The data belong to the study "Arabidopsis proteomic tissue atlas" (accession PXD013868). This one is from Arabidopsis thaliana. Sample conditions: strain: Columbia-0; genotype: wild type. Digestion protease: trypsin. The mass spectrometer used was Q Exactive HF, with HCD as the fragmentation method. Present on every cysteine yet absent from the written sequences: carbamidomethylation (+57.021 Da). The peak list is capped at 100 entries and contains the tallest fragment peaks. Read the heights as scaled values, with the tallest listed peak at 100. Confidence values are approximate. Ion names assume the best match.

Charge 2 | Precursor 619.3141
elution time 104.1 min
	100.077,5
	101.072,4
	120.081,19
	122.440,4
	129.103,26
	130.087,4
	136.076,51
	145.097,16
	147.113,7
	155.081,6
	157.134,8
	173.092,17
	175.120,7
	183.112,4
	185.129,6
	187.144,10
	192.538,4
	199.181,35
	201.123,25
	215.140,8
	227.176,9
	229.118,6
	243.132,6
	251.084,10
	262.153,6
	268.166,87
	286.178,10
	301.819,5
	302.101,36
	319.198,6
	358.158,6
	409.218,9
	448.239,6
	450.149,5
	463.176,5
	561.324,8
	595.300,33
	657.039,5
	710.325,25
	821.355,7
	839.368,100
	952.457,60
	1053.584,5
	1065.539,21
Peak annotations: {"y1 +R": 175.120, "y2 +S": 262.153, "y3 +F": 409.218, "y4 +W": 595.300, "y5 +D": 710.325, "y6 +E": 839.368, "y7 +I": 952.457, "y8 +L": 1065.539, "b2 +AT": 173.092, "b3 +L": 286.178, "y6-H2O": 821.355, "b2-H2O": 155.081, "b3-H2O": 268.166, "a2": 145.097, "TL-CO internal": 187.144, "LI-CO internal": 199.181, "TL internal": 215.140, "LI internal": 227.176, "IE internal": 243.132, "imm. F": 120.081}
Top hit: ATLIEDWFSR
Estimated confidence: 99%
Next best: nothing close
Calculated monoisotopic mass: 1236.6139 Da
Error: -0.2 ppm
Explained intensity: 66%
Cleavages seen: 8 of 9
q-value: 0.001
Specificity: one end was not made by the enzyme
Order not fixed by the main ion series: A1-T2